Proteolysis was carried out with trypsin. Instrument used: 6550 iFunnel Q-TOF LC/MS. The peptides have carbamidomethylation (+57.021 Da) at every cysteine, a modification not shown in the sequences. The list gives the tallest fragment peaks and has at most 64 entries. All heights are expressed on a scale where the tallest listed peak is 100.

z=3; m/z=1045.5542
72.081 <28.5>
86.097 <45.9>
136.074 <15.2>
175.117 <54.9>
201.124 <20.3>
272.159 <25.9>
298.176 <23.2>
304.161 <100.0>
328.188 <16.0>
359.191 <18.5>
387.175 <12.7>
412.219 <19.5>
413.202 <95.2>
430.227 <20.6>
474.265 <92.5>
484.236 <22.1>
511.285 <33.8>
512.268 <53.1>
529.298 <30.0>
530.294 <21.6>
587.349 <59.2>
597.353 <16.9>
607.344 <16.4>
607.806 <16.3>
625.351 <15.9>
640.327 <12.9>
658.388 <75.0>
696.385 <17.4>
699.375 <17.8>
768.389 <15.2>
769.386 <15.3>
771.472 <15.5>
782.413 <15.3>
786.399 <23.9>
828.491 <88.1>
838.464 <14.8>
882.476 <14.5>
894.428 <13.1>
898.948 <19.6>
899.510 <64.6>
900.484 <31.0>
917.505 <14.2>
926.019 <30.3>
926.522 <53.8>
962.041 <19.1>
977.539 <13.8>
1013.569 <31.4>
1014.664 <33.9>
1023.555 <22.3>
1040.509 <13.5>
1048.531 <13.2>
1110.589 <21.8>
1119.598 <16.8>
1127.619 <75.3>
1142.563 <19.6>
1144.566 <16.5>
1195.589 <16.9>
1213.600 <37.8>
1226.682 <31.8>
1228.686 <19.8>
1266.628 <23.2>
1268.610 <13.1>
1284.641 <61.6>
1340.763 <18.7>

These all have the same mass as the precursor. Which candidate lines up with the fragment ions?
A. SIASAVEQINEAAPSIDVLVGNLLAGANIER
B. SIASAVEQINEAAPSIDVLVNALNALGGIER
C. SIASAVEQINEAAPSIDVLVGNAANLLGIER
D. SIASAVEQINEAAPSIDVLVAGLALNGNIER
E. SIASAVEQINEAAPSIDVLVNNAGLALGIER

E, sequence SIASAVEQINEAAPSIDVLVNNAGLALGIER. Ion types: b and y; matched: 14 for A, 16 for B, 16 for C, 14 for D and 20 for E.

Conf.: 0.99
Assigned peaks:
imm(V)	72.081
imm(L/I)	86.097
y1	175.117
b2	201.124
b3	272.159
int(PSI)	298.176
y2	304.161
int(IDV)	328.188
b4	359.191
b5-H2O	412.219
int(PSID)	413.202
b5	430.227
y4	474.265
b6-H2O	511.285
int(PSIDV)	512.268
b6	529.298
y5	587.349
int(PSIDVL)	625.351
b7-H2O	640.327
y6	658.388
b8-H2O	768.389
y7	771.472
b8	786.399
y8	828.491
y18-NH3++	917.505
y18++	926.019
y18++ 13C	926.522
y10	1013.569
y11-NH3	1110.589
y11	1127.619
b11	1142.563
b12-H2O	1195.589
b12	1213.600
y12	1226.682
b13-H2O	1266.628
b13	1284.641